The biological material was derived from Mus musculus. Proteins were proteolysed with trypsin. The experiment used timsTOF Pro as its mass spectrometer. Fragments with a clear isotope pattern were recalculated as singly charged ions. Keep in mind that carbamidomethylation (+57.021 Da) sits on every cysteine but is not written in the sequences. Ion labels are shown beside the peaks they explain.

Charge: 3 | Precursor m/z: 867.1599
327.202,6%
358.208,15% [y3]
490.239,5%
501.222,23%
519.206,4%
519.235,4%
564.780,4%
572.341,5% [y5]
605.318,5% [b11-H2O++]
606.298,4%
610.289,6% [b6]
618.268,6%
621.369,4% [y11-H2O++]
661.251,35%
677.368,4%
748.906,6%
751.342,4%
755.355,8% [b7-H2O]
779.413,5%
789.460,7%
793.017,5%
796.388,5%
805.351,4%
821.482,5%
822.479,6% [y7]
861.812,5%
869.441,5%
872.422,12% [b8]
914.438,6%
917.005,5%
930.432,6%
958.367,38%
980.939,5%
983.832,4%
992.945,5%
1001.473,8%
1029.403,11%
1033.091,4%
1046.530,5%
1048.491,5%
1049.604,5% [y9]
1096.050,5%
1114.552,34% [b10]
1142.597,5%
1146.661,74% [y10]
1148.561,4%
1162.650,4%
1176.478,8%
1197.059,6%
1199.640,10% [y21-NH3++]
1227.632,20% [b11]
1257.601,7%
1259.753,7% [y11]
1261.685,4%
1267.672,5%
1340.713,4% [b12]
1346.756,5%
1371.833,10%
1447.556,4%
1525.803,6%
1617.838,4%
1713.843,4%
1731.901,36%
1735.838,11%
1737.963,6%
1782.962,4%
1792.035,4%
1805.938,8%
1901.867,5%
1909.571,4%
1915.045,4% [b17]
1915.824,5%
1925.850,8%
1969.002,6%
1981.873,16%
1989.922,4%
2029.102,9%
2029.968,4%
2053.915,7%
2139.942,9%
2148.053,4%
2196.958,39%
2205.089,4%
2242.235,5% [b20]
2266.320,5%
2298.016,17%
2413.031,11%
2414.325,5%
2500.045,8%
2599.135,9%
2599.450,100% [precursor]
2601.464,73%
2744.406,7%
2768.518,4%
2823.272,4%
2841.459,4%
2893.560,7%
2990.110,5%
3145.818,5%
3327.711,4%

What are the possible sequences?
AISNSHYVLELLLPNIHLTLPNK, probability 99%

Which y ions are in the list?
y3, y5, y7, y9, y10 and y11.

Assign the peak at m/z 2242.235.
The m/z 2242.235 peak is b20, meaning the first 20 residues (AISNSHYVLELLLPNIHLTL), charge 1+.

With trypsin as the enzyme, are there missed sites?
No.

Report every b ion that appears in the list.
b6, b8, b10, b11, b12, b17 and b20.